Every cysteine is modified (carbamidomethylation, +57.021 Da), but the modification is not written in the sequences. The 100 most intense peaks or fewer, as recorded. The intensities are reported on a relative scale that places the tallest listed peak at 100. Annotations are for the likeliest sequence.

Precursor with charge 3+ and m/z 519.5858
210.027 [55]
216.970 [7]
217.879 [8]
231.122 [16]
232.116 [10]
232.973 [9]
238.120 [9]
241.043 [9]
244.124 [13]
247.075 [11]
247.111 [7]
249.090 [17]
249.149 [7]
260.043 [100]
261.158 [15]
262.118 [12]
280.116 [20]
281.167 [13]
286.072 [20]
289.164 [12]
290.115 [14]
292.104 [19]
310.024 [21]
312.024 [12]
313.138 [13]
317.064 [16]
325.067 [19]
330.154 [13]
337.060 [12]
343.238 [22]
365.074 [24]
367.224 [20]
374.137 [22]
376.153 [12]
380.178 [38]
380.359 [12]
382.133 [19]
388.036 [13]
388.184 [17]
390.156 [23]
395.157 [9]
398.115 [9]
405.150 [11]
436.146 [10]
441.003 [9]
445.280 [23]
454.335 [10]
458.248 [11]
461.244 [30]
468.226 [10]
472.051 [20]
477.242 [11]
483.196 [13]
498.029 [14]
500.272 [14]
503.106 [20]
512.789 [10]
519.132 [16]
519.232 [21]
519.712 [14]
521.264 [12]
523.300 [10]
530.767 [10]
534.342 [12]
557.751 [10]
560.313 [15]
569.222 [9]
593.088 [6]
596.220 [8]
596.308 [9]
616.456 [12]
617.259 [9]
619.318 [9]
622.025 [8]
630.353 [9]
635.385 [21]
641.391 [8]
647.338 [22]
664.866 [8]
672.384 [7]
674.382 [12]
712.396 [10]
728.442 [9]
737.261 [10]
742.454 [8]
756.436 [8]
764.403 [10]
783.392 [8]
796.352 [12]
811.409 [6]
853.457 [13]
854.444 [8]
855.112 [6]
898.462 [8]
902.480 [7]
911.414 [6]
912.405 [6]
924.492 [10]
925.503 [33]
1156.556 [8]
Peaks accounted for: y4 2+ at 231.122, y2 at 261.158, y4 at 461.244, y5 at 560.313, y6 at 647.338
Top candidate: ILDCFFNSVAENK
Conf.: high, 90%
Formula: C69H105N17O22S | Calculated mass: 1555.7341 Da | Error: +1.0 ppm | Bonds covered: 4 of 12 | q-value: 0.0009 | Protein's organism: Saccharomyces cerevisiae

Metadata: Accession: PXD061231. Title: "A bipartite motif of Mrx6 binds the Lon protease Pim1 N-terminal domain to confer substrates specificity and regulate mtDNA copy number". The sample originates from Saccharomyces cerevisiae. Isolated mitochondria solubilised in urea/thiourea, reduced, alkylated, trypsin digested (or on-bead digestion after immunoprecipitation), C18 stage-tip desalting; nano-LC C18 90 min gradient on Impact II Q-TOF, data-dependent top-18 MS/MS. Recorded for this sample: material: mitochondria. enzyme=trypsin. MS/MS acquired on impact II. Fragment m/z values are singly charged equivalents where a charge could be assigned, and as recorded otherwise.